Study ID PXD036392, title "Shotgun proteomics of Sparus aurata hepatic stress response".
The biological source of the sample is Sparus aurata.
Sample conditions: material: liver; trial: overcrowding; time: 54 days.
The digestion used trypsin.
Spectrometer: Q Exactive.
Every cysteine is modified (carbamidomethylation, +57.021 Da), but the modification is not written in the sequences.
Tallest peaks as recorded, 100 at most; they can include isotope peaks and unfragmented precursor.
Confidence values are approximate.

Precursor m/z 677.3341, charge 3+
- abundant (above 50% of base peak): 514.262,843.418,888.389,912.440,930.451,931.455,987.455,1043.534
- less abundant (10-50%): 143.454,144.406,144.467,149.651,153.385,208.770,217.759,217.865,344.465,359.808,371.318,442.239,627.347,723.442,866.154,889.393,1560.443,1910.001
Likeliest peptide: RLEDLSESIVNDFAYMK (fairly high, 90%)
Monoisotopic mass: 2028.9826 Da
Organism: Sparus aurata
Precursor neutral mass: 2028.980 Da
Stretches of unproven order: R1-D4, S6-E7, N11-K17
Marked peaks: y7 = 888.39, y8 = 987.46, b4 = 514.26, b5 = 627.35, b7 = 843.42, b8 = 930.45, b9 = 1043.53, b8-H2O = 912.44, y7 13C = 889.39, b8 13C = 931.46